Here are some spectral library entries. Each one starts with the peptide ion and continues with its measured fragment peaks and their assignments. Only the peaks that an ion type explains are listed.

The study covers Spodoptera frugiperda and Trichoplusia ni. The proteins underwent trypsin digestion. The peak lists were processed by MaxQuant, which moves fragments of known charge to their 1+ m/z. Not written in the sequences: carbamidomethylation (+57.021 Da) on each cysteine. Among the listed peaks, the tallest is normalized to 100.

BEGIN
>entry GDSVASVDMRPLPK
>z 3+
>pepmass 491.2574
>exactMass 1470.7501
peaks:
129.102: 21.7 y1-H2O, 147.113: 9.1 y1, 226.155: 4.6 y2-H2O, 242.076: 8.1 b3-H2O,
244.166: 36.9 y2, 260.088: 6.4 b3, 371.228: 14.6 y6 2+, 502.246: 5.9 VDMR internal,
741.438: 8.9 y6, 856.473: 29.0 y7, 955.536: 7.8 y8, 1042.574: 27.3 y9,
1113.613: 100.0 y10
END
Certainty: 99%

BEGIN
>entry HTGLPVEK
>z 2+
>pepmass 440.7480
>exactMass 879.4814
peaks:
129.102: 35.6 y1-H2O, 130.086: 28.5 y1-NH3, 147.113: 45.7 y1, 169.133: 13.7 PV-CO internal,
197.129: 16.8 PV internal, 211.119: 5.1 a2, 239.114: 40.3 b2, 253.641: 5.4 b5 2+,
258.145: 53.5 y2-H2O, 276.155: 36.9 y2, 296.137: 5.4 b3, 326.172: 22.3 PVE internal,
363.214: 3.9 y7-H2O 2+, 381.225: 15.3 a4, 391.209: 33.8 b4-H2O, 409.220: 100.0 b4,
472.276: 83.8 y4, 506.272: 5.6 b5, 577.343: 12.9 a6, 587.331: 28.0 b6-H2O,
605.342: 27.4 b6, 642.383: 32.5 y6, 716.374: 12.3 b7-H2O, 734.382: 12.1 b7,
743.432: 51.8 y7, 880.487: 42.4 precursor
END
Certainty: 99%

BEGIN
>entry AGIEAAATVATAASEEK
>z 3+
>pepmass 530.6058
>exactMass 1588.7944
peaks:
129.102: 18.9 y1-H2O, 130.086: 7.5 y1-NH3, 145.097: 9.5 AT-CO internal, 147.113: 18.3 y1,
173.092: 20.8 AT internal, 173.129: 7.4 TV-CO internal, 201.124: 7.5 TV internal, 226.119: 17.9 AAT-H2O internal,
242.151: 10.1 b3, 244.130: 7.5 AAT internal, 258.146: 7.8 y2-H2O, 276.155: 17.4 y2,
368.186: 6.6 y7 2+, 492.224: 58.9 y4, 513.267: 19.8 b6, 563.266: 68.0 y5,
584.304: 9.4 b7, 634.303: 96.3 y6, 667.341: 49.1 b8-H2O, 685.354: 8.5 b8,
735.354: 89.8 y7, 766.410: 15.7 b9-H2O, 784.425: 9.4 b9, 788.377: 37.2 y8-H2O,
806.391: 100.0 y8, 887.446: 21.7 y9-H2O, 905.457: 9.6 y9
END
Certainty: 99%

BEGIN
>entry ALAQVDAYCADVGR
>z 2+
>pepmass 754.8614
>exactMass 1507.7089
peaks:
157.133: 22.2 a2, 175.118: 2.6 y1, 185.129: 22.8 b2, 200.103: 18.7 AQ internal,
232.141: 4.3 y2, 256.166: 8.0 b3, 331.208: 16.7 y3, 384.228: 8.5 b4,
446.241: 2.7 y4, 618.279: 2.3 y11-H2O 2+, 677.309: 22.6 y6, 840.372: 20.8 y7,
911.405: 38.5 y8, 1026.431: 100.0 y9, 1125.500: 50.7 y10, 1236.519: 3.1 y11-NH3,
1253.565: 8.2 y11, 1324.583: 8.0 y12
END
Certainty: 99%

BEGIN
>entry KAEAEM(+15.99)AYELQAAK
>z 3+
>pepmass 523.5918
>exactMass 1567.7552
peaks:
129.102: 12.3 y1-H2O, 130.086: 5.5 y1-NH3, 136.076: 70.9 immonium Y, 147.113: 9.3 y1,
200.140: 4.4 b2, 218.150: 10.6 y2, 242.150: 6.2 LQ internal, 265.119: 4.2 YE-CO internal,
277.085: 6.3 EM(+15.99) internal, 289.187: 19.6 y3, 293.114: 6.5 YE internal, 311.173: 4.7 b3-H2O,
313.188: 4.5 LQA internal, 329.184: 7.9 b3, 348.123: 7.6 AEM(+15.99) internal, 353.183: 6.0 ELQ-H2O internal,
371.194: 5.2 ELQ internal, 399.236: 5.2 y4-H2O, 400.220: 21.9 b4, 417.245: 13.3 y4,
511.253: 8.5 b5-H2O, 529.262: 49.7 b5, 530.335: 45.3 y5, 612.300: 26.4 b6-CH4SO,
641.363: 16.3 y6-H2O, 658.286: 5.8 b6-H2O, 659.374: 100.0 y6, 676.298: 78.6 b6,
683.337: 18.1 b7-CH4SO, 719.336: 8.9 a7, 729.324: 3.7 b7-H2O, 747.335: 70.7 b7,
822.436: 62.1 y7, 893.480: 30.4 y8, 910.393: 8.0 b8, 1039.442: 14.5 b9
END
Certainty: 99%

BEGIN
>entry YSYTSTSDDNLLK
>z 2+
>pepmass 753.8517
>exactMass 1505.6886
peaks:
130.086: 1.5 y1-NH3, 136.076: 100.0 immonium Y, 147.113: 6.7 y1, 223.108: 32.6 a2,
233.092: 8.7 b2-H2O, 237.123: 9.5 YT-CO internal, 247.106: 1.9 YT-H2O internal, 251.103: 18.1 b2,
260.197: 6.9 y2, 265.118: 9.4 YT internal, 334.140: 6.3 SYT-H2O internal, 352.149: 7.0 SYT internal,
373.280: 2.3 y3, 396.156: 13.9 b3-H2O, 432.136: 2.1 SDDN internal, 487.325: 9.9 y4,
602.355: 7.4 y5, 804.411: 23.4 y7, 905.459: 18.8 y8, 992.492: 61.4 y9,
1093.539: 56.6 y10, 1256.603: 21.8 y11, 1343.634: 15.1 y12
END
Certainty: 99%